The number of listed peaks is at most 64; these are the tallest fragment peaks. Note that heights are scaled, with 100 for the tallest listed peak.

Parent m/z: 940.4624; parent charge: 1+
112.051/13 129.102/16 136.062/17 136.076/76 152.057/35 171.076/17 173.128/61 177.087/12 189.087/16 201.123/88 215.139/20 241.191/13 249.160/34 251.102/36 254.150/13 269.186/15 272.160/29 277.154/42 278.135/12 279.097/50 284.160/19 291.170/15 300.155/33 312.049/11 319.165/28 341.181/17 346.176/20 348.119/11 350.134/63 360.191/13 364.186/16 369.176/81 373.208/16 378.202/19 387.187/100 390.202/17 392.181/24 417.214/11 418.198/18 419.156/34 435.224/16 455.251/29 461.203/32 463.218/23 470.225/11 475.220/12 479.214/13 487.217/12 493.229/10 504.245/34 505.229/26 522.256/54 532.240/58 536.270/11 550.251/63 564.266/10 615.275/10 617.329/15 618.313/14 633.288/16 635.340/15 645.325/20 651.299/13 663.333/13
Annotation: Imm-Y = 136.076; a2 = 173.128; y2 = 177.087; b2 = 201.123; b3 = 272.160; y3 = 278.135; int(LAD) = 300.155; int(ADY) = 350.134; int(YLT-18) = 360.191; b4-18 = 369.176; y4-18 = 373.208; int(YLT) = 378.202; b4 = 387.187; int(DYL) = 392.181; int(LADY) = 463.218; int(DYLT) = 493.229; a5 = 522.256; b5-18 = 532.240; y5-18 = 536.270; b5 = 550.251; a6 = 635.340; b6-18 = 645.325; y6-18 = 651.299; b6 = 663.333
Top hit: SLADYLTSA
Conf.: near certain
Alternative assignments: none
Precursor mass error: +0.2 ppm
Share of listed intensity explained: 53%
From protein: Ferroportin (SLC40A1, Q9NP59)
Position in protein: 16-24
Measured neutral mass: 939.455 Da

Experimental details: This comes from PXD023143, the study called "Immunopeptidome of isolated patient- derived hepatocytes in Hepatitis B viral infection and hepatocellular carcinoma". Taxon: Homo sapiens. The study maps HLA class I peptides presented by primary hepatocytes isolated from liver tissue of patients with HBV infection and/or hepatocellular carcinoma, to find HBV-derived and tumour-associated antigen peptides for immunotherapy. Hepatocytes from tumour-free and tumour tissues were isolated without perfusion, HLA-I complexes were immunoprecipitated, and the eluted peptides were identified by LC-MS/MS. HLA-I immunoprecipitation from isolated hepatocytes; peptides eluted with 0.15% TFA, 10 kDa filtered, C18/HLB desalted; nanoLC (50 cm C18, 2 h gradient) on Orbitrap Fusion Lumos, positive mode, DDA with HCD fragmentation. Undigested sample; no protease applied. Acquired on Orbitrap Fusion Lumos with HCD.